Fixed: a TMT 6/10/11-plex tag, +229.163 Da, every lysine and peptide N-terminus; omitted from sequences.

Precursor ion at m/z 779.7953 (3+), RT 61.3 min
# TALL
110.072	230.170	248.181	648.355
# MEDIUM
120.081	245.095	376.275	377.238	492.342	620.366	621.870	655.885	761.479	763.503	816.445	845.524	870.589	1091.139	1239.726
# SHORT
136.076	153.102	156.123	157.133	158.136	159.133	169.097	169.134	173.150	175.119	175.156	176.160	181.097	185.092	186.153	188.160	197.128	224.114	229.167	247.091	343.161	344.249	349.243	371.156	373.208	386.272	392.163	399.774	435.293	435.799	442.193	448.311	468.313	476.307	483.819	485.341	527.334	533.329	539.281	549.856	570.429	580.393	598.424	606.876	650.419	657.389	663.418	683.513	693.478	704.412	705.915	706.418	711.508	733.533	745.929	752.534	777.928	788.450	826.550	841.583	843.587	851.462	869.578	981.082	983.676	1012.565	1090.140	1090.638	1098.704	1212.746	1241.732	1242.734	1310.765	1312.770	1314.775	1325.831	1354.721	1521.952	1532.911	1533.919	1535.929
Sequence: FVGDPAPVLNDIHKK
Reliability: confident
Calculated monoisotopic mass: 2336.3825 Da
Error: -7.9 ppm
Share of listed intensity explained: 53%
Bond coverage: 12 of 14
Observed mass: 2336.364 Da
Matched peaks: 376.275 (y1+) | 733.533 (y2+) | 870.589 (y3+) | 435.799 (y3++) | 983.676 (y4+) | 492.342 (y4++) | 1098.704 (y5+) | 549.856 (y5++) | 1212.746 (y6+) | 606.876 (y6++) | 1325.831 (y7+) | 663.418 (y7++) | 1521.952 (y9+) | 761.479 (y9++) | 845.524 (y11++) | 981.082 (y14++) | 377.238 (b1+) | 476.307 (b2+) | 533.329 (b3+) | 648.355 (b4+) | 816.445 (b6+) | 1012.565 (b8+) | 1354.721 (b11+) | 349.243 (a1+) | 448.311 (a2+) | 620.366 (a4+) | 788.450 (a6+) | 169.097 (int. PA) | 169.134 (int. PV-CO) | 197.128 (int. PV) | 343.161 (int. LND) | 539.281 (int. PVLND) | 110.072 (immonium H) | 120.081 (immonium F) | 230.170 (cleaved tag)

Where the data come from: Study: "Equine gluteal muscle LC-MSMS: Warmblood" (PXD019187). The sample was obtained from Equus caballus. Sample details: strain: Warmblood; material: gluteus medius muscle; mixed groups: myofibrillar myopathy and control horses in one TMT10 set; extract: RIPA buffer protein extract, tryptic peptides. Peptides were produced with trypsin as the protease. Instrument of acquisition: Q Exactive HF.